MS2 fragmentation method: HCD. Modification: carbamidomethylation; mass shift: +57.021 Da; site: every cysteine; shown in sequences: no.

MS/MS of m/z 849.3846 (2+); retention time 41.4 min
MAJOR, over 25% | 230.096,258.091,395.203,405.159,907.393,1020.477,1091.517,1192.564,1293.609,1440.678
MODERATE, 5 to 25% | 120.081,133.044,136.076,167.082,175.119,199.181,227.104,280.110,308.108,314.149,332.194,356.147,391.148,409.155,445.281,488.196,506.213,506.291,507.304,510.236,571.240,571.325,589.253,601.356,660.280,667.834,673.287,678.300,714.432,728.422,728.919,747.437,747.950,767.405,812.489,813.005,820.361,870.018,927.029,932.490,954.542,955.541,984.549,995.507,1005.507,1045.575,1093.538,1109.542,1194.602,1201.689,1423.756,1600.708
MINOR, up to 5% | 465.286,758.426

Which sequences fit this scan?
PCFTTALSFYDGYR (99%)

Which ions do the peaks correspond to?
b2 at 258.091, y12 at 1440.678, y7 at 907.393, y3 at 395.203, y11 at 1293.609, y10 at 1192.564, y8 at 1020.477, y9 at 1091.517, a2 at 230.096, b3 at 405.159, y6 at 820.361, y13 at 1600.708, b4-H2O at 488.196, imm F at 120.081, y1 at 175.119, int. CF-CO at 280.110, b6-H2O at 660.280, int. CFT at 409.155, imm Y at 136.076, int. CF at 308.108, imm C(cam) at 133.044

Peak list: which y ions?
y1, y3, y6, y7, y8, y9, y10, y11, y12 and y13.

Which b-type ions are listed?
b2 and b3.